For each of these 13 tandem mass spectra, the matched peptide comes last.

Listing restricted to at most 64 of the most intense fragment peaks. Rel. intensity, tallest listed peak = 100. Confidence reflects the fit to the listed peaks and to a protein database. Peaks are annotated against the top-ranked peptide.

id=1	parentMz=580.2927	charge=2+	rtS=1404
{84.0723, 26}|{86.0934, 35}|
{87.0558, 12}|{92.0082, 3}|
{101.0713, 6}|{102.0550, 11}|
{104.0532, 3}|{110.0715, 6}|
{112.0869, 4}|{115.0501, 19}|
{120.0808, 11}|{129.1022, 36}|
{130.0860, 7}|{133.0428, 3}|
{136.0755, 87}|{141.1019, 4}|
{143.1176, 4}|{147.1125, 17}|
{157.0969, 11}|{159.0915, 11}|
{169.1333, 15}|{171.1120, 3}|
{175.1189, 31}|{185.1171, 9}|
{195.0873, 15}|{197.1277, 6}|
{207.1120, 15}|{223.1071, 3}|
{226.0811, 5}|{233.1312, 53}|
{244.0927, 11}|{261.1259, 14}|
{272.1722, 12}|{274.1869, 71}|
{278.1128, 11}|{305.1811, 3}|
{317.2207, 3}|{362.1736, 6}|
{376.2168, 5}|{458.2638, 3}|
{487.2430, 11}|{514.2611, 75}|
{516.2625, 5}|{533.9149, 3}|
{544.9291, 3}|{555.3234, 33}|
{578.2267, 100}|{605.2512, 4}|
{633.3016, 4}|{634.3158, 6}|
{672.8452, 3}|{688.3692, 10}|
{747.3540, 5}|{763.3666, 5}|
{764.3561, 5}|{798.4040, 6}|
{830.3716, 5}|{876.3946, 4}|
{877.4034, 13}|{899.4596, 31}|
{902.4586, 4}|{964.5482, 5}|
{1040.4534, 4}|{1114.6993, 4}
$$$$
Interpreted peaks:
* 175.1189 = y(1) +R
* 272.1722 = y(2) +P
* 458.2638 = y(4) +VS
* 555.3234 = y(5) +P
* 798.4040 = y(7) +NE
* 899.4596 = y(8) +T
* 261.1259 = b(2) +M(+15.99)I
* 362.1736 = b(3) +T
* 605.2512 = b(5) +NE
* 197.1277 = b(2)-CH4SO
* 233.1312 = a(2)
* 87.0558 = imm N
* 102.0550 = imm E
* 104.0532 = imm M
* 112.0869 = imm R-NH3
Peptide candidates:
#1 M(+15.99)ITNEPVSPR - 0.99
Share of listed intensity explained: 24%
Precursor neutral mass: 1158.571 Da

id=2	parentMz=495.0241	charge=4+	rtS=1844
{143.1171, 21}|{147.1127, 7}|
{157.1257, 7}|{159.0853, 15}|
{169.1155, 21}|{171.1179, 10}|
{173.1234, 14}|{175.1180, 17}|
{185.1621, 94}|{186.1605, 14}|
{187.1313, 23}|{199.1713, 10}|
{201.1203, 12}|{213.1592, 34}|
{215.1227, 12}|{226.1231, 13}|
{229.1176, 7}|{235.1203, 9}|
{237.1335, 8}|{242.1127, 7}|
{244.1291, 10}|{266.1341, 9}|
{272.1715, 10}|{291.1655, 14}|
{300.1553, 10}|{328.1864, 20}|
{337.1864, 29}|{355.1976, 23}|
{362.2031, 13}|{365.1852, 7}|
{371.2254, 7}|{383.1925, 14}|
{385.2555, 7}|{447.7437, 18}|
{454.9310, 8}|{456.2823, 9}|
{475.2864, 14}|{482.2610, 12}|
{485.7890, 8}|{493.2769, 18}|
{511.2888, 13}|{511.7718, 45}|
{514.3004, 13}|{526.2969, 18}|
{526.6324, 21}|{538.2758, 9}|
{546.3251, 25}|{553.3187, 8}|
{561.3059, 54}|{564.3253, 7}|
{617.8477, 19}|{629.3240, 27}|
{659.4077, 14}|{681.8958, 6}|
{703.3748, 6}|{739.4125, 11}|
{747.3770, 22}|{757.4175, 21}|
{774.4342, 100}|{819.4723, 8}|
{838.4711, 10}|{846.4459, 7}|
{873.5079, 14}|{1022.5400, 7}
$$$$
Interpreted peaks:
* 175.1180 = y(1) +R
* 272.1715 = y(2) +P
* 385.2555 = y(3) +L
* 514.3004 = y(4) +E
* 629.3240 = y(5) +D
* 757.4175 = y(6) +K
* 447.7437 = y(7)++ +H
* 1022.5400 = y(9) +GA
* 511.7718 = y(9)++
* 561.3059 = y(10)++ +V
* 617.8477 = y(11)++ +I
* 681.8958 = y(12)++ +K
* 454.9310 = y(12)+++
* 739.4125 = y(13)++ +D
* 493.2769 = y(13)+++
* 526.2969 = y(14)+++ +V
* 383.1925 = b(4)-H2O
* 482.2610 = b(5)-H2O
* 838.4711 = b(8)-H2O
* 328.1864 = IVD internal
* 371.2254 = GTIV internal
* 456.2823 = IVDK internal
* 526.6324 = y(14)+++ isotope
Peptide candidates:
#1 EGTIVDKIVGAHKDELPR - 0.99
Share of listed intensity explained: 36%
Protein: Phloem sap 13 kDa protein 1 (GSMUA_134980.1, A0A804IV47)
Location: 89-106
Precursor neutral mass: 1976.067 Da

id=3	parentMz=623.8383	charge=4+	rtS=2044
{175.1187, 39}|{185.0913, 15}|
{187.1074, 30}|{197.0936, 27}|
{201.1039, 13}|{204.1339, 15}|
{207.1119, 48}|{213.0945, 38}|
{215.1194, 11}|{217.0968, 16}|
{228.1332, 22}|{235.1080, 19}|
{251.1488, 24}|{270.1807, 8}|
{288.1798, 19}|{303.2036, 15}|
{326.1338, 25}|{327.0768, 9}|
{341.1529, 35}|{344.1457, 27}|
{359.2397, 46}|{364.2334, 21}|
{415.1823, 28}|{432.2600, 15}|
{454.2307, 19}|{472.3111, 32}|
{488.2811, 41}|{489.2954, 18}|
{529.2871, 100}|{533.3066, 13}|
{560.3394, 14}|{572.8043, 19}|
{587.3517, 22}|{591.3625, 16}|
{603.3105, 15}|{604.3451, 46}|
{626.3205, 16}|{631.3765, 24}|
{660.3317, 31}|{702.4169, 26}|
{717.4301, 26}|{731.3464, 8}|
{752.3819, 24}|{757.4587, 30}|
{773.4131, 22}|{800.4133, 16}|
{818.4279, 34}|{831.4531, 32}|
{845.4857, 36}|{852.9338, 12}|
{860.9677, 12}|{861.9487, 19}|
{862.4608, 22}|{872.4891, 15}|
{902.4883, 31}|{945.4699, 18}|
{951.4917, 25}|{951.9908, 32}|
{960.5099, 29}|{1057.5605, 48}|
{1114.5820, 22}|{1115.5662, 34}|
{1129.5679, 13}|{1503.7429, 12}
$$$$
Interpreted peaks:
* 175.1187 = y(1) +R
* 359.2397 = y(3) +AI
* 488.2811 = y(4) +E
* 603.3105 = y(5) +D
* 660.3317 = y(6) +G
* 773.4131 = y(7) +L
* 945.4699 = y(9) +GD
* 1115.5662 = y(11) +GI
* 1503.7429 = y(15)
* 752.3819 = y(15)++
* 951.4917 = y(19)++
* 228.1332 = b(3) +AGV
* 591.3625 = b(6) +LLH
* 800.4133 = y(16)-NH3++
* 270.1807 = GVL internal
* 364.2334 = LLH internal
* 415.1823 = LGDE internal
* 951.9908 = y(19)++ isotope
Peptide candidates:
#1 AGVLLHPTSLPGPHGIGDLGDEAIR - 0.90
Share of listed intensity explained: 28%
Protein: 4-alpha-glucanotransferase (GSMUA_78630.1, A0A804I688)
Location: 91-115
Precursor neutral mass: 2491.324 Da
Probable co-eluting peptide: VSPDQIATWVK/2 at m/z 622.34, with b(2) 187.1074, y(3) 432.2600, y(4) 533.3066, y(5) 604.3451, y(6) 717.4301, y(7) 845.4857, y(8) 960.5099, y(9) 1057.5605

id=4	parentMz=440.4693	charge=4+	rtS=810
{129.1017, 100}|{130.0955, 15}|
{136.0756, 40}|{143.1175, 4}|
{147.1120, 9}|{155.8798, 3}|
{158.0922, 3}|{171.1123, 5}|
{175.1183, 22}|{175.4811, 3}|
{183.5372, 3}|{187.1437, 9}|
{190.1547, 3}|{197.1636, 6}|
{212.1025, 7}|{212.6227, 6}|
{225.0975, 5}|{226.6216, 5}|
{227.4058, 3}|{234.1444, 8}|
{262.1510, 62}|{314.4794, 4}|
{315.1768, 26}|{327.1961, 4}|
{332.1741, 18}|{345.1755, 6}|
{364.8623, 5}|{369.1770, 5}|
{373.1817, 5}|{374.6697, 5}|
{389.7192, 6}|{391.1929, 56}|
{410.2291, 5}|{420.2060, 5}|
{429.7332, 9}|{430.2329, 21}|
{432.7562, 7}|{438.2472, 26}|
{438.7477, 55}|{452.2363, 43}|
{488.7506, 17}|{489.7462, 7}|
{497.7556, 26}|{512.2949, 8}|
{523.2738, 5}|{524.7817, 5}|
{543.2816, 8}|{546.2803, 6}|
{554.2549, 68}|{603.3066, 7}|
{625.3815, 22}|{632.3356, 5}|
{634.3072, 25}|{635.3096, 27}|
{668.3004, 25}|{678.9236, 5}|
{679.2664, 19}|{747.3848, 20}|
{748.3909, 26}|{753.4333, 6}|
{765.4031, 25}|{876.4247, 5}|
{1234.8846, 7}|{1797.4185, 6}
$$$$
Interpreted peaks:
* 175.1183 = y(1) +R
* 262.1510 = y(2) +S
* 391.1929 = y(3) +E
* 554.2549 = y(4) +Y
* 668.3004 = y(5) +N
* 315.1768 = b(3) +TGR
* 158.0922 = b(3)++
* 452.2363 = b(4) +H
* 226.6216 = b(4)++
* 389.7192 = b(7)++ +PTK
* 497.7556 = b(9)++ +TD
* 332.1741 = b(9)+++
* 546.2803 = b(10)++ +P
* 603.3066 = b(11)++ +N
* 373.1817 = y(3)-H2O
* 374.6697 = y(6)-NH3++
* 488.7506 = b(9)-H2O++
* 212.1025 = PN internal
* 345.1755 = KTD internal
* 136.0756 = imm Y
Peptide candidates:
#1 TGRHPTKTDPNYESR - 0.99
Share of listed intensity explained: 45%
Precursor neutral mass: 1757.848 Da

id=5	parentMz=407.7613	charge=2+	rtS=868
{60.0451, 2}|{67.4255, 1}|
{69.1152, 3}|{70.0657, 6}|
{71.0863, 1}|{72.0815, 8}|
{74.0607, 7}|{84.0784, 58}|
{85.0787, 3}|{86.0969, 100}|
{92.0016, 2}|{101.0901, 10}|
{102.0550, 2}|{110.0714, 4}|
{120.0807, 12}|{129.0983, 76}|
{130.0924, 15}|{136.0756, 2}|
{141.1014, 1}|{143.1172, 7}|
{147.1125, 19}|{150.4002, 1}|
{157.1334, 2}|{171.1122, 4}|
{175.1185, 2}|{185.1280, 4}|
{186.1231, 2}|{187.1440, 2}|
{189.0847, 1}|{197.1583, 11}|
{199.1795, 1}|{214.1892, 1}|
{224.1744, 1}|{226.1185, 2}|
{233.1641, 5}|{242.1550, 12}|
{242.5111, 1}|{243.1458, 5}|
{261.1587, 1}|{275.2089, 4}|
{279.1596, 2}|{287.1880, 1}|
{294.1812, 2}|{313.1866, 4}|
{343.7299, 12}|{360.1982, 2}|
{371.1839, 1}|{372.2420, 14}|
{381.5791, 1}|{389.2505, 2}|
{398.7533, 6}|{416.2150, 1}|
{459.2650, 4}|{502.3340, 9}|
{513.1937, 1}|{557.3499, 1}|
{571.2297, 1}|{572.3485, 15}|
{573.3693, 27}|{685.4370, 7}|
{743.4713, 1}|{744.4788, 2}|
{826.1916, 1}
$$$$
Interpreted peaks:
* 147.1125 = y(1) +K
* 275.2089 = y(2) +K
* 389.2505 = y(3) +N
* 502.3340 = y(4) +L
* 573.3693 = y(5) +A
* 287.1880 = y(5)++
* 343.7299 = y(6)++ +I
* 743.4713 = y(7) +G
* 372.2420 = y(7)++
* 313.1866 = b(4)
* 398.7533 = parent-H2O++
* 86.0969 = imm L/I
Peptide candidates:
#1 AGIALNKK - 0.99
Share of listed intensity explained: 38%
Precursor neutral mass: 813.508 Da

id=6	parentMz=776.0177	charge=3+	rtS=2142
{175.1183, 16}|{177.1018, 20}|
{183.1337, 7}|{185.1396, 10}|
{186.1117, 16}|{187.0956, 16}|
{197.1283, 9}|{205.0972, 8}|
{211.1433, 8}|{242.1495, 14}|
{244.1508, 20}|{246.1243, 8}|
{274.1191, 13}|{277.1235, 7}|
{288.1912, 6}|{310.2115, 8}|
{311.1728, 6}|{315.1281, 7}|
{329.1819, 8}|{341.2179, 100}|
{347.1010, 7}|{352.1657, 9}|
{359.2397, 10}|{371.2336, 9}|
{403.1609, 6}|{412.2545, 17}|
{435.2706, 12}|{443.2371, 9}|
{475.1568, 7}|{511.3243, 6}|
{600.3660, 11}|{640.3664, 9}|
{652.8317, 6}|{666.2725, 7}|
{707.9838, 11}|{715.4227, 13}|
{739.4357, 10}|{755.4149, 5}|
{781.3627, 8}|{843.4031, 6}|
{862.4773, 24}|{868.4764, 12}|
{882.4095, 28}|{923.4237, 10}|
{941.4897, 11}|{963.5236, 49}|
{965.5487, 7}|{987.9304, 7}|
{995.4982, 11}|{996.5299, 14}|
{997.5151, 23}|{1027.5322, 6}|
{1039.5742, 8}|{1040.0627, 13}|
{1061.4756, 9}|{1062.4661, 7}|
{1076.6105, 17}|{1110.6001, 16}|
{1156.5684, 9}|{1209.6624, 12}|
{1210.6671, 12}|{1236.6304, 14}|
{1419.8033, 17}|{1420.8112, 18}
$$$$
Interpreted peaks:
* 175.1183 = y(1) +R
* 435.2706 = y(3) +FL
* 311.1728 = y(5)++ +AD
* 781.3627 = y(6) +C(+57.02)
* 882.4095 = y(7) +T
* 995.4982 = y(8) +L
* 843.4031 = y(14)++
* 923.4237 = y(15)++ +C(+57.02)
* 987.9304 = y(16)++ +E
* 1061.4756 = y(17)++ +F
* 707.9838 = y(17)+++
* 205.0972 = b(2) +GF
* 352.1657 = b(3) +F
* 666.2725 = b(11)++
* 177.1018 = a(2)
Peptide candidates:
#1 GFFEC(+57.02)THDVTHLTC(+57.02)ADFLR - 0.99
Share of listed intensity explained: 20%
Precursor neutral mass: 2325.031 Da

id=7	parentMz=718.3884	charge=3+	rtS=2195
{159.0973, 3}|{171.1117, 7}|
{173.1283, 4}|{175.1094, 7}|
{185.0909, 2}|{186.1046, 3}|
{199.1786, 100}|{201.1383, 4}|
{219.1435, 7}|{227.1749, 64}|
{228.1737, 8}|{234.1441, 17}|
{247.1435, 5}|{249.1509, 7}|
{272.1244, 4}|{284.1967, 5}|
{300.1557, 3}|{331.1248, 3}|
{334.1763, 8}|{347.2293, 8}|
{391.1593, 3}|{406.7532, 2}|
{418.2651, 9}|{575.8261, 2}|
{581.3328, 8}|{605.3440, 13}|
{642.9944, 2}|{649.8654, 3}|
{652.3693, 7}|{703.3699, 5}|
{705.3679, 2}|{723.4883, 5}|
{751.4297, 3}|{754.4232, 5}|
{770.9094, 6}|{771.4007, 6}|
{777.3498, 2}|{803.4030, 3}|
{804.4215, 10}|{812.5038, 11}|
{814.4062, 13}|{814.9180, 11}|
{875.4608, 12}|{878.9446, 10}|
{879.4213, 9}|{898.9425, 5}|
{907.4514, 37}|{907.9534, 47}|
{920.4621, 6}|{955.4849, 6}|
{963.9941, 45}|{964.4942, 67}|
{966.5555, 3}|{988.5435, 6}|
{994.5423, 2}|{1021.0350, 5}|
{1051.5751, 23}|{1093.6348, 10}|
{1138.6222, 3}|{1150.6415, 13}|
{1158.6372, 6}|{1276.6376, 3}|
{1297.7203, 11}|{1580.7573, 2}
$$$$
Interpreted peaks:
* 234.1441 = y(2) +SK
* 347.2293 = y(3) +L
* 418.2651 = y(4) +A
* 581.3328 = y(5) +Y
* 652.3693 = y(6) +A
* 751.4297 = y(7) +V
* 994.5423 = y(9) +DK
* 1051.5751 = y(10) +G
* 1150.6415 = y(11) +V
* 575.8261 = y(11)++
* 1297.7203 = y(12) +F
* 770.9094 = y(14)++ +NE
* 814.4062 = y(15)++ +S
* 878.9446 = y(16)++ +E
* 907.4514 = y(17)++ +G
* 963.9941 = y(18)++ +L
* 642.9944 = y(18)+++
* 227.1749 = b(2) +LL
* 705.3679 = y(13)-NH3++
* 898.9425 = y(17)-NH3++
* 955.4849 = y(18)-NH3++
* 199.1786 = a(2)
* 171.1117 = LG internal
* 247.1435 = FV internal
* 272.1244 = VGD internal
* 284.1967 = LLG internal
* 300.1557 = LGE internal
* 331.1248 = ESN internal
* 334.1763 = VAY internal
* 391.1593 = NEF internal
* 907.9534 = y(17)++ isotope
* 964.4942 = y(18)++ isotope
Peptide candidates:
#1 LLLGESNEFVGDKVAYALSK - 0.99
Share of listed intensity explained: 74%
Precursor neutral mass: 2152.143 Da

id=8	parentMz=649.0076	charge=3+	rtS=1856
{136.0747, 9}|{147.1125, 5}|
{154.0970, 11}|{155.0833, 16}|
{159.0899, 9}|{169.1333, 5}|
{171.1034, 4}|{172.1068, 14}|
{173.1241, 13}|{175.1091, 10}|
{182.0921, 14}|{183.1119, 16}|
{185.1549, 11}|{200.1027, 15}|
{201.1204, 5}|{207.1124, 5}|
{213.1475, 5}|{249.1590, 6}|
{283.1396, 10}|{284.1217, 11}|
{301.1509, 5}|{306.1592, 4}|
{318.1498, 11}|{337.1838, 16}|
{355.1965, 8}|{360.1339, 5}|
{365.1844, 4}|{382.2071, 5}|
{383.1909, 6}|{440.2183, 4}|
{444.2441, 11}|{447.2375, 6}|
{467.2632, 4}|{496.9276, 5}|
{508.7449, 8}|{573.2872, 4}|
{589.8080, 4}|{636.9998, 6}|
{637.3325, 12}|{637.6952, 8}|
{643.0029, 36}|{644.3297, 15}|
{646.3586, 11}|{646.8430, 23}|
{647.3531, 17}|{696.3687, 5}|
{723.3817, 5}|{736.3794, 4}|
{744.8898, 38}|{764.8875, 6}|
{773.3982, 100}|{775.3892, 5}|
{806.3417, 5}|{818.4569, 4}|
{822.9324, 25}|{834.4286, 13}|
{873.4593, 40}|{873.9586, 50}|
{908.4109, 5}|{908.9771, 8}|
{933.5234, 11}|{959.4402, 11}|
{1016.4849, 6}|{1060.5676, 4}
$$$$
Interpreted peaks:
* 306.1592 = y(2) +MR
* 834.4286 = y(7)
* 589.8080 = y(10)++ +TSR
* 696.3687 = y(12)++ +VN
* 744.8898 = y(13)++ +P
* 773.3982 = y(14)++ +G
* 822.9324 = y(15)++ +V
* 873.4593 = y(16)++ +T
* 908.9771 = y(17)++ +A
* 200.1027 = b(2) +QA
* 301.1509 = b(3) +T
* 736.3794 = y(13)-NH3++
* 764.8875 = y(14)-NH3++
* 182.0921 = b(2)-H2O
* 283.1396 = b(3)-H2O
* 284.1217 = b(3)-NH3
* 382.2071 = b(4)-H2O
* 383.1909 = b(4)-NH3
* 440.2183 = b(5)-NH3
* 172.1068 = a(2)
* 643.0029 = parent-H2O+++
* 355.1965 = TVGP internal
* 873.9586 = y(16)++ isotope
Peptide candidates:
#1 QATVGPVNTSRPGIFNMR - 0.99
Share of listed intensity explained: 55%
Precursor neutral mass: 1944.001 Da

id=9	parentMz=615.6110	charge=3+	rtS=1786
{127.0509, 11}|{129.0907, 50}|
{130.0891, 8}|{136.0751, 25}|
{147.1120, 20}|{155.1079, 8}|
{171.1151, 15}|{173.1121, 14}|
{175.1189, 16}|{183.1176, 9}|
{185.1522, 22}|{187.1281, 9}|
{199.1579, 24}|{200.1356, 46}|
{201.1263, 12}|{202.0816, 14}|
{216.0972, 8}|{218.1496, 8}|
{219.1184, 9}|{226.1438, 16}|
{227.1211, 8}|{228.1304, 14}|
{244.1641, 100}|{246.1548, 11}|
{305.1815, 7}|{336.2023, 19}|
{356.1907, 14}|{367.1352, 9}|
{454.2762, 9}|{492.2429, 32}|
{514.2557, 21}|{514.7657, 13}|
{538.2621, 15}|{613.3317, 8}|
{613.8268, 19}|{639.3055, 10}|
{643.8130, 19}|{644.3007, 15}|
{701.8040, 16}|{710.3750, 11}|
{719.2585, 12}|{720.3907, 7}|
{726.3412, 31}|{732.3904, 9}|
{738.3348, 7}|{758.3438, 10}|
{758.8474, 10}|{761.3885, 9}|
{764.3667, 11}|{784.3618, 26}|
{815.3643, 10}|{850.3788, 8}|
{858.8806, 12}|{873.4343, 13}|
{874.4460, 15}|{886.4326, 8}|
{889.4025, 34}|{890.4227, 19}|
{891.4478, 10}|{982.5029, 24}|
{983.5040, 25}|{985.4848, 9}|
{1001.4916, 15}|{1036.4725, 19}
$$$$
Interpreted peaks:
* 175.1189 = y(1) +R
* 538.2621 = y(4) +SFE
* 639.3055 = y(5) +T
* 726.3412 = y(6) +S
* 889.4025 = y(7) +Y
* 1036.4725 = y(8) +F
* 701.8040 = y(11)++ +DNH
* 758.3438 = y(12)++ +I
* 815.3643 = y(13)++ +N
* 858.8806 = y(14)++ +S
* 216.0972 = b(3) +GAS
* 850.3788 = y(14)-NH3++
* 367.1352 = DNH internal
* 136.0751 = imm Y
* 758.8474 = y(12)++ isotope
Peptide candidates:
#1 GASNIDNHFYSTSFER - 0.99
Share of listed intensity explained: 22%
Precursor neutral mass: 1843.811 Da
Probable co-eluting peptide: NLQYYEISAK/2 at m/z 614.81, with y(1) 147.1120, y(2) 218.1496, y(3) 305.1815, b(3) 356.1907, y(6) 710.3750, y(7) 873.4343, y(8) 1001.4916

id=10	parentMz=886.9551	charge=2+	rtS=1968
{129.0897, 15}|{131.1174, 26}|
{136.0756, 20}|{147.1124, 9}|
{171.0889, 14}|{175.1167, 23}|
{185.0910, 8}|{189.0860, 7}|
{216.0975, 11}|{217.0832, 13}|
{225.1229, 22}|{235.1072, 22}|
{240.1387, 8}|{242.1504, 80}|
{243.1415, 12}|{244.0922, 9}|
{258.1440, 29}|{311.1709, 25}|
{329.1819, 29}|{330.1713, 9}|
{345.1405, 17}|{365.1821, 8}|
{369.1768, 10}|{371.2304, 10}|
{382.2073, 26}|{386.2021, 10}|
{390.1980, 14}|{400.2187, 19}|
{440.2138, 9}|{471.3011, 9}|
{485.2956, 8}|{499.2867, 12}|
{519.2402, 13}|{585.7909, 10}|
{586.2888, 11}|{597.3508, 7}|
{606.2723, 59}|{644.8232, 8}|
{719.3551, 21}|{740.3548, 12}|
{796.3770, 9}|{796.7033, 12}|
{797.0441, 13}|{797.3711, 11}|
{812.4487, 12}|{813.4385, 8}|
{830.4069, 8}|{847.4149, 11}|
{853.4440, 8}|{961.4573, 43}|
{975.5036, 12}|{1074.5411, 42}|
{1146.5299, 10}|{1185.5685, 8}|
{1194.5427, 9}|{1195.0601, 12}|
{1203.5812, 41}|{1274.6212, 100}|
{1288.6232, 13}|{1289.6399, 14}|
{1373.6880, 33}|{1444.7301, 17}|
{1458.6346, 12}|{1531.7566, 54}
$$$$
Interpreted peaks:
* 147.1124 = y(1) +K
* 390.1980 = y(3) +NE
* 519.2402 = y(4) +E
* 606.2723 = y(5) +S
* 719.3551 = y(6) +I
* 847.4149 = y(7) +Q
* 961.4573 = y(8) +N
* 1074.5411 = y(9) +L
* 1203.5812 = y(10) +E
* 1274.6212 = y(11) +A
* 1373.6880 = y(12) +V
* 1444.7301 = y(13) +A
* 1531.7566 = y(14) +S
* 830.4069 = y(15)++ +Q
* 242.1504 = b(2) +LQ
* 329.1819 = b(3) +S
* 400.2187 = b(4) +A
* 499.2867 = b(5) +V
* 812.4487 = b(8) +AEL
* 258.1440 = y(2)-H2O
* 1185.5685 = y(10)-H2O
* 225.1229 = b(2)-NH3
* 311.1709 = b(3)-H2O
* 382.2073 = b(4)-H2O
* 189.0860 = SE-CO internal
* 216.0975 = QS internal
* 217.0832 = SE internal
* 244.0922 = EN internal
* 386.2021 = QSAV internal
Peptide candidates:
#1 LQSAVAELNQISENEK - 0.99
Share of listed intensity explained: 65%
Precursor neutral mass: 1771.896 Da

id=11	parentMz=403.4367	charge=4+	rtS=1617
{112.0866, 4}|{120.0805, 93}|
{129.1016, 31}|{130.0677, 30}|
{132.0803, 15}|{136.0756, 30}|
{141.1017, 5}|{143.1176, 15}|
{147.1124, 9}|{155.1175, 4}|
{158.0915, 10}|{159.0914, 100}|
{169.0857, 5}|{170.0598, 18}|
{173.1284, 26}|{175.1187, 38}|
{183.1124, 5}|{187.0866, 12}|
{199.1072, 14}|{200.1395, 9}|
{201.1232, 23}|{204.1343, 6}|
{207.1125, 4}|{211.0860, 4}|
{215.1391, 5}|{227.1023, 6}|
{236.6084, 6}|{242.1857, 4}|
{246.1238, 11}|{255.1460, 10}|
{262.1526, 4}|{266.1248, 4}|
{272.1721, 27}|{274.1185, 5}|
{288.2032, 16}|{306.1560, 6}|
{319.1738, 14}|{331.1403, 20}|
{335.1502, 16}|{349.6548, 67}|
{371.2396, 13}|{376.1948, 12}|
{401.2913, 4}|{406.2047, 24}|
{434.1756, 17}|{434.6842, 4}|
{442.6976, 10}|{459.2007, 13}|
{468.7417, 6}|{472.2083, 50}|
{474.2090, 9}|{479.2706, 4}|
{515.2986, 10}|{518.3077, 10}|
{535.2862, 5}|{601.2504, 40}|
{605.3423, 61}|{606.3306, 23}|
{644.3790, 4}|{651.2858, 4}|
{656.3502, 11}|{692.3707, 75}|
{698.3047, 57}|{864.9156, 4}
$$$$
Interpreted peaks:
* 175.1187 = y(1) +R
* 335.1502 = y(2) +C(+57.02)
* 472.2083 = y(3) +H
* 236.6084 = y(3)++
* 601.2504 = y(4) +E
* 698.3047 = y(5) +P
* 349.6548 = y(5)++
* 442.6976 = y(6)++ +W
* 158.0915 = y(1)-NH3
* 200.1395 = a(2)
* 199.1072 = PE-CO internal
* 227.1023 = PE internal
* 246.1238 = SW-CO internal
* 266.1248 = HQ internal
* 274.1185 = SW internal
* 112.0866 = imm R-NH3
* 120.0805 = imm F
* 159.0914 = imm W
Peptide candidates:
#1 NIHQFSWPEHC(+57.02)R - 0.99
Share of listed intensity explained: 45%
Protein: Sucrose-phosphate synthase (GSMUA_241650.1, A0A804KMQ3)
Location: 647-658
Precursor neutral mass: 1609.718 Da
Probable co-eluting peptide: ISSFVPR/2 at m/z 403.23, with b(2) 201.1232, y(2) 272.1721, y(3) 371.2396, y(4) 518.3077, y(5) 605.3423, y(6) 692.3707

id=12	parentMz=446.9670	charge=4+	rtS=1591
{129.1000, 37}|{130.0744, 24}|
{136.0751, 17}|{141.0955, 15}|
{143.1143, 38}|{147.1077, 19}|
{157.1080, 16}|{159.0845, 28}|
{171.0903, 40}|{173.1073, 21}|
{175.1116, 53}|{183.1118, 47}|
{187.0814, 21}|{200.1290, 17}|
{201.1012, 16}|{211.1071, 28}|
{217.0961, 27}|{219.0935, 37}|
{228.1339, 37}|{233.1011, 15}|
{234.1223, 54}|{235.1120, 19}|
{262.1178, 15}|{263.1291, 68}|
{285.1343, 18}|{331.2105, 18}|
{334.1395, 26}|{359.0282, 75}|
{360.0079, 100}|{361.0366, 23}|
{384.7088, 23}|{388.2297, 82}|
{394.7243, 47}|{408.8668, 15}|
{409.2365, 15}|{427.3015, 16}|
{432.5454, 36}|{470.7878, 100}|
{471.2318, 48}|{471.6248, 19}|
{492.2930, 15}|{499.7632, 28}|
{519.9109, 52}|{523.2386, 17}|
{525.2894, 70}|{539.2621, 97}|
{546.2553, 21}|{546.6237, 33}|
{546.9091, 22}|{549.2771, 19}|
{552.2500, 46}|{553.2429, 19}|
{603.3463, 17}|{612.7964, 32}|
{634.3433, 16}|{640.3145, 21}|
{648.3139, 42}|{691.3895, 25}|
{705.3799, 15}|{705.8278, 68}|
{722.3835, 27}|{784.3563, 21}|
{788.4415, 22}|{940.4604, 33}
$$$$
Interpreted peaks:
* 331.2105 = y(3) +GVR
* 388.2297 = y(4) +G
* 525.2894 = y(5) +H
* 640.3145 = y(6) +D
* 384.7088 = y(7)++ +K
* 940.4604 = y(9) +GD
* 539.2621 = y(10)++ +H
* 612.7964 = y(11)++ +F
* 408.8668 = y(11)+++
* 648.3139 = y(12)++ +A
* 432.5454 = y(12)+++
* 705.8278 = y(13)++ +D
* 519.9109 = y(14)+++ +F
* 228.1339 = b(2) +LN
* 157.1080 = y(1)-H2O
* 211.1071 = b(2)-NH3
* 334.1395 = FDA internal
Peptide candidates:
#1 LNFDAFHGDKDHGGVR - 0.99
Share of listed intensity explained: 32%
Precursor neutral mass: 1783.839 Da

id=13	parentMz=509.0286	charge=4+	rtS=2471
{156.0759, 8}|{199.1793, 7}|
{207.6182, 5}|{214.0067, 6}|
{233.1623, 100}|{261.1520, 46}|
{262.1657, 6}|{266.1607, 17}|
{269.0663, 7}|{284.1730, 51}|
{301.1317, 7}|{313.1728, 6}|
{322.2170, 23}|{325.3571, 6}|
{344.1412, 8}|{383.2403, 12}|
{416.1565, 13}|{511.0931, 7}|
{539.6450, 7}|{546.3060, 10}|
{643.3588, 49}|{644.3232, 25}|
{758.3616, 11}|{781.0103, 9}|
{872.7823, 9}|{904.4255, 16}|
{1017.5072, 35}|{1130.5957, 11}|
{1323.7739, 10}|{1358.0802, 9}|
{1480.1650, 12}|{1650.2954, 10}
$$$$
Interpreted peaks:
* 284.1730 = y(2) +HK
* 383.2403 = y(3) +V
* 546.3060 = y(4) +Y
* 643.3588 = y(5) +P
* 1017.5072 = b(8)
* 1130.5957 = b(9) +L
* 266.1607 = y(2)-H2O
* 301.1317 = YH internal
* 416.1565 = DYH internal
Peptide candidates:
#1 LFILDYHDLFLPYVHK - 0.90
Share of listed intensity explained: 37%
Protein: Lipoxygenase (MUK42_01134, A0A9E7FDW3)
Location: 256-271
Precursor neutral mass: 2032.085 Da

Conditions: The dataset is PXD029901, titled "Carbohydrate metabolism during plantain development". Material from Musa AAB Group was analysed. Conditions of this sample: material: fruit pulp; extract: phenol extraction, ammonium acetate precipitation, tryptic digest. Peptides were produced with trypsin as the protease. Measured on Q Exactive.